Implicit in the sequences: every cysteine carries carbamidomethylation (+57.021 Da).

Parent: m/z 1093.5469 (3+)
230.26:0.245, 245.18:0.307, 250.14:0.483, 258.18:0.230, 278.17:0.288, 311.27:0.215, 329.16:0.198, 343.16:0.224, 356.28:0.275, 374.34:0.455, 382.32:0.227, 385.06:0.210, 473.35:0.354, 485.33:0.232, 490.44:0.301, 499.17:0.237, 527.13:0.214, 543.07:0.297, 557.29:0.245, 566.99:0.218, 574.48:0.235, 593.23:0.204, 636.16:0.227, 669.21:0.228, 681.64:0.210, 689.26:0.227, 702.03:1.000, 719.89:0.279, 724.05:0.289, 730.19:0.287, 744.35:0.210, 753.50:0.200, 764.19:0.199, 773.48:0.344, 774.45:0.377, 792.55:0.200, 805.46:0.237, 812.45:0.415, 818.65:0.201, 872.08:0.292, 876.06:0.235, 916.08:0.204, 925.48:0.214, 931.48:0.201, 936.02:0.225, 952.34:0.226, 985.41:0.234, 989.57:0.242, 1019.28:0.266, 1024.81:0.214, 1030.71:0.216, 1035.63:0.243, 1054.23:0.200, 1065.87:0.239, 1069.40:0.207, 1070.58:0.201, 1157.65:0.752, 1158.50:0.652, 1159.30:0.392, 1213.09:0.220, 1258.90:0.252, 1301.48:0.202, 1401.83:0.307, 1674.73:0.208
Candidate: NYTQEASLGALQNLTAGSGPM[+15.9949]PTSVAQTVVQK isolated at M+1 0.65; else NYTQEASLGALQN[+0.9840]LTAGSGPM[+15.9949]PTSVAQTVVQK 0.10; else NYTQEASLGALQ[+0.9840]NLTAGSGPM[+15.9949]PTSVAQTVVQK 0.05; else NYTQEASLGALQNLTAGSGPM[+15.9949]PTSVAQ[+0.9840]TVVQK 0.05
Organism: Homo sapiens
What each peak is for the leading candidate: a2 at 250.14, y2-NH3 at 258.18, b2 at 278.17, y3-H2O at 356.28, y3 at 374.34, y4 at 473.35, y5-NH3 at 557.29, y5 at 574.48, b5 at 636.16, b6-H2O at 689.26, y14(2+) at 730.19, y7 at 773.48, b10 at 1035.63, y21(2+) at 1065.87, y11 at 1157.65, y11 M+1 at 1158.50, y13 at 1401.83

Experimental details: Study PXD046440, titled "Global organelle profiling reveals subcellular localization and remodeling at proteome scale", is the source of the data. The study's record names Homo sapiens and Human coronavirus OC43. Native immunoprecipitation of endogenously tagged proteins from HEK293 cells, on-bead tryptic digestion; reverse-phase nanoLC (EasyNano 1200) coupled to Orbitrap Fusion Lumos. Conditions of this sample: strain: HEK293; material: cells. The protease here was trypsin. Spectra were acquired by HCD fragmentation; the instrument was Orbitrap Fusion Lumos. MS2 resolution: low (0.5 m/z tolerance).